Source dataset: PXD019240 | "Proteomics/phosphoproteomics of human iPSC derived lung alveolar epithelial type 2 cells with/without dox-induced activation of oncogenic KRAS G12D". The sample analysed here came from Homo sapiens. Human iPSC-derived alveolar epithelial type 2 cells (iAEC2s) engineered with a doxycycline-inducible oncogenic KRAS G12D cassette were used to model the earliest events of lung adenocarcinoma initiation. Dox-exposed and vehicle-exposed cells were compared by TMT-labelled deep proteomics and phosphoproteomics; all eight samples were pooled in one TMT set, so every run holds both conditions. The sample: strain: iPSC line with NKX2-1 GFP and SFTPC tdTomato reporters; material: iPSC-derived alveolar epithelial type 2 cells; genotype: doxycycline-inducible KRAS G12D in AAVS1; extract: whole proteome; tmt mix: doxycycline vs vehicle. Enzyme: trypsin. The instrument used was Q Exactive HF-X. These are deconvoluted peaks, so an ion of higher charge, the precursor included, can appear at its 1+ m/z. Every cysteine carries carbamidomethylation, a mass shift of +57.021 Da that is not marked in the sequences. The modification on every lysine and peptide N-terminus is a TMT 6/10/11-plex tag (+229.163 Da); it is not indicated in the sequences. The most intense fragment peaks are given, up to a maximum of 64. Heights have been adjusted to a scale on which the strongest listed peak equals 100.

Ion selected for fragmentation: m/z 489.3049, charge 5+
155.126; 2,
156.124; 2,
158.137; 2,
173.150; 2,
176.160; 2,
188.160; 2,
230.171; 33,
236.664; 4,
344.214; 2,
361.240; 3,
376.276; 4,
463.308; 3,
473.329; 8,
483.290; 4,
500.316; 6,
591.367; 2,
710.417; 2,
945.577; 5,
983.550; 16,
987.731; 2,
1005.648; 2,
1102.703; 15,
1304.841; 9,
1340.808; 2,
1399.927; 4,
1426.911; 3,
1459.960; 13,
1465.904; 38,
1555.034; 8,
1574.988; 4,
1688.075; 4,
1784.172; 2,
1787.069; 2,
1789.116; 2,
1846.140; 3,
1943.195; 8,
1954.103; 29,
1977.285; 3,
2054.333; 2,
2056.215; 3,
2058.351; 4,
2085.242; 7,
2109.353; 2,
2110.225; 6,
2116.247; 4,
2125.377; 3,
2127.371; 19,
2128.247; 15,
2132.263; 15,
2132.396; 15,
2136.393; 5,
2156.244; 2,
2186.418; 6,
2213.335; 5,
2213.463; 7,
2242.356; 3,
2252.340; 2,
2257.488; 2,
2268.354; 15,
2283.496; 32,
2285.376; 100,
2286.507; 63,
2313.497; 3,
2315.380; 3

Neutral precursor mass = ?
The neutral mass is 2441.488 Da, from (m/z − 1.00728) × 5.

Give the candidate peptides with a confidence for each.
NRPGTLDKPGKQSK (prob. 99%)

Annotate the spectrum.
230.171 = intact tag, 983.550 = b7, 1102.703 = y6, 1459.960 = y7, 1943.195 = y12, 500.316 = b2, 1688.075 = y9, 483.290 = b2-NH3, 376.276 = y1, 1574.988 = y8, 463.308 = y2, 1846.140 = y11, 591.367 = y3, 1789.116 = y10, 1005.648 = y5, 344.214 = b1, 1340.808 = b8

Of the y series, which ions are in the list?
y1, y2, y3, y5, y6, y7, y8, y9, y10, y11 and y12.

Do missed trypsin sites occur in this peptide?
Cleavage did not occur after K11; the total is 1.

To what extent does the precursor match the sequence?
With a calculated m/z of 489.3051, the error comes to -0.3 ppm.